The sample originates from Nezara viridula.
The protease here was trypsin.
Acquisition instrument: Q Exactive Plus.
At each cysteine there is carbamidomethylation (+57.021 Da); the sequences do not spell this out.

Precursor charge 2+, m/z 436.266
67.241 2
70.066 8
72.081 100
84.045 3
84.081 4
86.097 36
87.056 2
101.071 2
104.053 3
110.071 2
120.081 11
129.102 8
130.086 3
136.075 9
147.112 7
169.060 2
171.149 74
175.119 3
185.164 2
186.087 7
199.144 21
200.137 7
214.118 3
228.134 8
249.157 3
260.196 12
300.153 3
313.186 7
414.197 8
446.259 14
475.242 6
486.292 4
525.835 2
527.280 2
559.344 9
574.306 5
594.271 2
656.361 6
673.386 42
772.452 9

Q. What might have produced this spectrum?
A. VVNLGELK
Match confidence: 0.99

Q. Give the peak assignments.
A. 147.112: y1+; 260.196: y2+; 446.259: y4+; 559.344: y5+; 673.386: y6+; 772.452: y7+; 199.144: b2+; 313.186: b3+; 129.102: y1-H2O+; 130.086: y1-NH3+; 656.361: y6-NH3+; 171.149: a2+; 200.137: NL-CO internal; 214.118: VN internal; 228.134: NL internal; 300.153: LGE internal; 414.197: NLGE internal; 72.081: imm V; 84.045: imm E-H2O; 84.081: imm K-NH3; 86.097: imm L/I; 87.056: imm N

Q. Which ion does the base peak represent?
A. The ion imm V accounts for m/z 72.081: the immonium ion of valine.

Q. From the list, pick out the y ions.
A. y1, y2, y4, y5, y6 and y7.

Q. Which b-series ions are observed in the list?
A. b2 and b3.

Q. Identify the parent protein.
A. GH26 domain-containing protein (NEZAVI_LOCUS683, A0A9P0E8A6), residues 340 to 347; number of other genes with the same peptide: 3.